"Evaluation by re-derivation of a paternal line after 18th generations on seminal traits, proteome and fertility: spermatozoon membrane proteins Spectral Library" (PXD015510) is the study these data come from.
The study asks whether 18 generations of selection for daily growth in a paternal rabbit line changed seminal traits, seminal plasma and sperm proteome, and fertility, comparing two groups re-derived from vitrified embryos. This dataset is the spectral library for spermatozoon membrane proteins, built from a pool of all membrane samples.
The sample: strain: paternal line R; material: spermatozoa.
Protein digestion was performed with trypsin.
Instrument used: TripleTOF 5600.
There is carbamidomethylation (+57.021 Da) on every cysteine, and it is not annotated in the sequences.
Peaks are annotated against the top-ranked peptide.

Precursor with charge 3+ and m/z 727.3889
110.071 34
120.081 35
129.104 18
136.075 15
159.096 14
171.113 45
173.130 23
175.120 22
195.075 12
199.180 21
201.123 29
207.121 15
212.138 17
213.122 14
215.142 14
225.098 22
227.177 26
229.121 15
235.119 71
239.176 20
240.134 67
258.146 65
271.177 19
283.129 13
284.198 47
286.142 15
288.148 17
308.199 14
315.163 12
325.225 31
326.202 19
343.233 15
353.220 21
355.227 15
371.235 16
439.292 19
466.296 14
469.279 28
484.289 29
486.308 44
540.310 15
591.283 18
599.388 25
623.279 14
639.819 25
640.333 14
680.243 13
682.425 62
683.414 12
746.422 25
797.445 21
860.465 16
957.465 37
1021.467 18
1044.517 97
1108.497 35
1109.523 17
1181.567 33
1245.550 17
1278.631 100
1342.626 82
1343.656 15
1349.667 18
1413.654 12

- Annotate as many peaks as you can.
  [(175.120, "y1 +R"), (486.308, "y4 +PTI"), (599.388, "y5 +L"), (746.422, "y6 +M(ox)"), (1021.467, "y8 +CD"), (1108.497, "y9 +S"), (1245.550, "y10 +H"), (623.279, "y10++"), (1342.626, "y11 +P"), (1413.654, "y12 +A"), (171.113, "b2 +IG"), (258.146, "b3 +S"), (371.235, "b4 +L"), (271.177, "y2-NH3"), (469.279, "y4-NH3"), (682.425, "y6-CH4SO"), (1044.517, "y9-CH4SO"), (1181.567, "y10-CH4SO"), (1278.631, "y11-CH4SO"), (1349.667, "y12-CH4SO"), (240.134, "b3-H2O"), (353.220, "b4-H2O"), (466.296, "b5-H2O"), (343.233, "a4"), (284.198, "internal LLG"), (110.071, "immonium H")]

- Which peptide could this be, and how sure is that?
  IGSLLGLLAPHSCDM(ox)LPTIR
P(correct): 99%

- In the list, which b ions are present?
  b2, b3 and b4.

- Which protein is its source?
  Maestro heat like repeat family member 2B (MROH2B, G1U8H3), residues 928 to 947.

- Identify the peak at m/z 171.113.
  m/z 171.113 represents b2, namely the first 2 residues (IG), charge 1+.

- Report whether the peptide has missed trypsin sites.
  No.